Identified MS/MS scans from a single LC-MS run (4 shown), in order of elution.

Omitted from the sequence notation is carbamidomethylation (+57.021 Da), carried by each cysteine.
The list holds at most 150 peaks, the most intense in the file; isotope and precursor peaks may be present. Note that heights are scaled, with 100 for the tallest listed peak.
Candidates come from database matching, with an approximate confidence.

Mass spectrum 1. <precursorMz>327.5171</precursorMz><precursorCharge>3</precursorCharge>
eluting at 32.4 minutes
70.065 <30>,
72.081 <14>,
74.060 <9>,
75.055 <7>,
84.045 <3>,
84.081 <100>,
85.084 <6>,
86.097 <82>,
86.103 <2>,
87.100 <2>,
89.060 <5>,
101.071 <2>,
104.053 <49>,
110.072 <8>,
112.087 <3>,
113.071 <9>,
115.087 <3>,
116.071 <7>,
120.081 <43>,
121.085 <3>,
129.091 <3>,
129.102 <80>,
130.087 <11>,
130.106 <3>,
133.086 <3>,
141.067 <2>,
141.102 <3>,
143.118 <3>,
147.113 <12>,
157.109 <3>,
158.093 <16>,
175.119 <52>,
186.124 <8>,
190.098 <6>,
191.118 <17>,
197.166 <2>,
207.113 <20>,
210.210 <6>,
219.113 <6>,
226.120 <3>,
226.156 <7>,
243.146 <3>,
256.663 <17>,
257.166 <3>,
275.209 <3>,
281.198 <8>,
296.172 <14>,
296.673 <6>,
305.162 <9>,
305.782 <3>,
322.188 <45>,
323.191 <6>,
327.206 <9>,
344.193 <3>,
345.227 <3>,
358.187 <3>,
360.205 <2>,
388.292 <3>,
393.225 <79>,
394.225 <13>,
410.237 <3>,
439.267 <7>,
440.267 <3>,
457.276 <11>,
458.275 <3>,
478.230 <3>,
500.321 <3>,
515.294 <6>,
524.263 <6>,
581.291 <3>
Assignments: 74.060 -> imm T | 84.081 -> imm K-NH3 | 85.084 -> imm K-NH3+i | 86.097 -> imm L/I | 87.100 -> imm L/I+i | 104.053 -> imm M | 112.087 -> imm R-NH3 | 120.081 -> imm F | 121.085 -> imm F+i | 141.102 -> b3-H2O(2+) | 157.109 -> y1-H2O | 158.093 -> y1-NH3 | 175.119 -> y1 | 186.124 -> b2 | 191.118 -> internal AF-CO | 219.113 -> internal AF | 281.198 -> b3-H2O | 305.162 -> y2-NH3 | 322.188 -> y2 | 323.191 -> y2+i | 393.225 -> y3 | 394.225 -> y3+i | 439.267 -> b5-H2O | 440.267 -> b5-H2O+i | 457.276 -> b5 | 458.275 -> b5+i | 524.263 -> y4 | 581.291 -> y5
Peptide candidates:
  GKLTGMAFR (confidence 99%)

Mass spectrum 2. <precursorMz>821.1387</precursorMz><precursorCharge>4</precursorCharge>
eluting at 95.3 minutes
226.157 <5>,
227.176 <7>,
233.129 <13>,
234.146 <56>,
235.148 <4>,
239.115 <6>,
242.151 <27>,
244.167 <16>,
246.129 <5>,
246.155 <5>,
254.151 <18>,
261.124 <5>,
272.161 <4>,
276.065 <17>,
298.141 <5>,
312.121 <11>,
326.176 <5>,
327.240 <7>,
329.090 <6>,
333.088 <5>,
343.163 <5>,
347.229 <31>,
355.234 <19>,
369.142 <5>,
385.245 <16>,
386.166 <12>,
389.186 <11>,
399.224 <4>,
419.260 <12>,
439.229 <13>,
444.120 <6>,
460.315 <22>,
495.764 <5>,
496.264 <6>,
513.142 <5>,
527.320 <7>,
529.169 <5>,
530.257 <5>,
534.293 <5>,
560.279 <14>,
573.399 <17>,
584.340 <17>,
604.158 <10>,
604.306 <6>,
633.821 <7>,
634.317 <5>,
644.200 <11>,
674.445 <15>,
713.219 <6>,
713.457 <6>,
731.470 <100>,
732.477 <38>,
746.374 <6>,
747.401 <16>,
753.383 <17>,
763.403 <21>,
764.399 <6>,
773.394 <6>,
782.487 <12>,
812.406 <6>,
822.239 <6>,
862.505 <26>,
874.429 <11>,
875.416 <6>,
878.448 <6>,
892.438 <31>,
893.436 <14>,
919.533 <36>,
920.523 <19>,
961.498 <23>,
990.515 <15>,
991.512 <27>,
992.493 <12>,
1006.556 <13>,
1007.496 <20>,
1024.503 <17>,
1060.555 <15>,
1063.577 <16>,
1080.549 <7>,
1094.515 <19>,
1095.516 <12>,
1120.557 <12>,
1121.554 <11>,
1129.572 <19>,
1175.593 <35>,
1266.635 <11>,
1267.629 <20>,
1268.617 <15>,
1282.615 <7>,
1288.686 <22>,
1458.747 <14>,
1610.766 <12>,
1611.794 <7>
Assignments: 234.146 -> y2 | 235.148 -> y2+i | 254.151 -> internal GTL-H2O | 272.161 -> internal GTL | 312.121 -> b3-H2O | 333.088 -> internal GCD | 347.229 -> y3 | 369.142 -> b4-H2O | 385.245 -> internal GTLL | 439.229 -> internal ITHS | 460.315 -> y4 | 529.169 -> b5-H2O | 573.399 -> y5 | 644.200 -> b6-H2O | 674.445 -> y6 | 713.457 -> y7-H2O | 731.470 -> y7 | 732.477 -> y7+i | 862.505 -> y8 | 878.448 -> y19-H2O(2+) | 919.533 -> y9 | 1006.556 -> y10 | 1063.577 -> y11 | 1094.515 -> precursor(3+)
Peptide candidates:
  EAEGCDCLQGFQITHSLGGGTGSGMGTLLISK (confidence 90%)
Protein: Tubulin beta chain (P10878); Taxon: Toxoplasma gondii

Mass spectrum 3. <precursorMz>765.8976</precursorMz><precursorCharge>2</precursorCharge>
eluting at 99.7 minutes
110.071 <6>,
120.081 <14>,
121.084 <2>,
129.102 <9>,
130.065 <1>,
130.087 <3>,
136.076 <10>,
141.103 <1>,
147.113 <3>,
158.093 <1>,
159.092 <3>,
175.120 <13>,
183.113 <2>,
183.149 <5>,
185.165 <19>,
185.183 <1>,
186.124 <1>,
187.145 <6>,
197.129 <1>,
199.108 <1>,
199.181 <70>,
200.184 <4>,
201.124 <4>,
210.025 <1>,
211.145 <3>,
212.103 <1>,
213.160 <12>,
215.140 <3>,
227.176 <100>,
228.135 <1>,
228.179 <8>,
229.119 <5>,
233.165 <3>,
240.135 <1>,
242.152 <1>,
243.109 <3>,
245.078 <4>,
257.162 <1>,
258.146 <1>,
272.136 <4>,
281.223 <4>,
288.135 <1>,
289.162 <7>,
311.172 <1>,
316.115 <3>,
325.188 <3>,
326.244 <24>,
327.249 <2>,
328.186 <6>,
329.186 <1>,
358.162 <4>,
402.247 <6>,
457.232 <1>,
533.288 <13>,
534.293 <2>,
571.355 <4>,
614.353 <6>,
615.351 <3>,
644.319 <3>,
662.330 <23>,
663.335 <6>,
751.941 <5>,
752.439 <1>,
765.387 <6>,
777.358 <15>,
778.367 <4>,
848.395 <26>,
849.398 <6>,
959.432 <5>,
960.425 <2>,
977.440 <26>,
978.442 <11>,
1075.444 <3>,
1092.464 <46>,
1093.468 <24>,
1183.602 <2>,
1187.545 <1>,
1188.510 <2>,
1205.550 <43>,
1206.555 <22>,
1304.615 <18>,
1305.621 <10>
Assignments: 158.093 -> y1-NH3 | 175.120 -> y1 | 185.165 -> internal LV-CO | 199.181 -> a2 | 200.184 -> a2+i | 201.124 -> internal LD-CO | 213.160 -> internal LV | 227.176 -> b2 | 228.135 -> internal LN | 228.179 -> b2+i | 229.119 -> internal LD | 245.078 -> internal DE | 272.136 -> y2-NH3 | 289.162 -> y2 | 316.115 -> internal DEA | 326.244 -> b3 | 327.249 -> b3+i | 328.186 -> internal VLD | 358.162 -> internal LDE | 402.247 -> y3 | 457.232 -> internal VLDE | 533.288 -> y4 | 534.293 -> y4+i | 644.319 -> y5-H2O | 662.330 -> y5 | 663.335 -> y5+i | 777.358 -> y6 | 778.367 -> y6+i | 848.395 -> y7 | 849.398 -> y7+i | 959.432 -> y8-H2O | 977.440 -> y8 | 978.442 -> y8+i | 1075.444 -> y9-NH3 | 1092.464 -> y9 | 1093.468 -> y9+i | 1187.545 -> y10-H2O | 1205.550 -> y10 | 1206.555 -> y10+i | 1304.615 -> y11 | 1305.621 -> y11+i
Peptide candidates:
  LLVLDEADEMLNR (confidence 99%)
Protein: RNA helicase (BN1205_077710, B9PLI2); Taxon: Toxoplasma gondii

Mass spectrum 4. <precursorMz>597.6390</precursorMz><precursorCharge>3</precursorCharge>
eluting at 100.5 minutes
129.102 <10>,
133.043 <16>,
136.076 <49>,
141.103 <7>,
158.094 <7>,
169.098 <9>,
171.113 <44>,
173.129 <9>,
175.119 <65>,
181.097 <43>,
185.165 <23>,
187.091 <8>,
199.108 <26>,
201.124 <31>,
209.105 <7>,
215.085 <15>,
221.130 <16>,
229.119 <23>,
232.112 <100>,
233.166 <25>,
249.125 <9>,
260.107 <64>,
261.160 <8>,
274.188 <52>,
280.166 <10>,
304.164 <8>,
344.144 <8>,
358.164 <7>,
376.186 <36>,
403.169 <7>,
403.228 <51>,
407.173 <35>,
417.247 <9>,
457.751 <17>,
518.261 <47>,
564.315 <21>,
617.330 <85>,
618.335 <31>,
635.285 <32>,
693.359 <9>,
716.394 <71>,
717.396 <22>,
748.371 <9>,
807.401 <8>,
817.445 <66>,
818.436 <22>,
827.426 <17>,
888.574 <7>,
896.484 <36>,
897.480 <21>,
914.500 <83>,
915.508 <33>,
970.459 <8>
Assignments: 133.043 -> a1 | 158.094 -> y1-NH3 | 171.113 -> internal PT-CO | 173.129 -> internal TV-CO | 175.119 -> y1 | 181.097 -> internal PT-H2O | 199.108 -> internal PT | 201.124 -> internal TV | 229.119 -> internal LD | 232.112 -> a2 | 233.166 -> internal FL-CO | 260.107 -> b2 | 261.160 -> internal FL | 274.188 -> y2 | 344.144 -> internal VDE | 358.164 -> internal DLE | 376.186 -> internal FLD | 403.228 -> y3 | 407.173 -> b3 | 457.751 -> y8(2+) | 518.261 -> y4 | 617.330 -> y5 | 618.335 -> y5+i | 635.285 -> b5 | 716.394 -> y6 | 717.396 -> y6+i | 748.371 -> b6 | 817.445 -> y7 | 896.484 -> y8-H2O | 897.480 -> y8-H2O+i | 914.500 -> y8 | 915.508 -> y8+i
Peptide candidates:
  CVFLDLEPTVVDEVR (confidence 99%)
Protein: Tubulin alpha chain (P10873); Taxon: Toxoplasma gondii

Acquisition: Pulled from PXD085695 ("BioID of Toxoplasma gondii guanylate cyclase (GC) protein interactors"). Source organism: Toxoplasma gondii RH. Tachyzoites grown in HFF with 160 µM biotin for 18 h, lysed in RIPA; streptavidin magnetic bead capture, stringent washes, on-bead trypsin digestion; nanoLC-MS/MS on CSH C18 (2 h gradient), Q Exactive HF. The sample: strain: RH; material: tachyzoites (purified from human foreskin fibroblasts); treatment: biotin 160 µM; time: 18 h; medium: D10 medium on human foreskin fibroblasts; extract: streptavidin pull-down of biotinylated proteins, on-bead trypsin digest. The digesting enzyme was trypsin.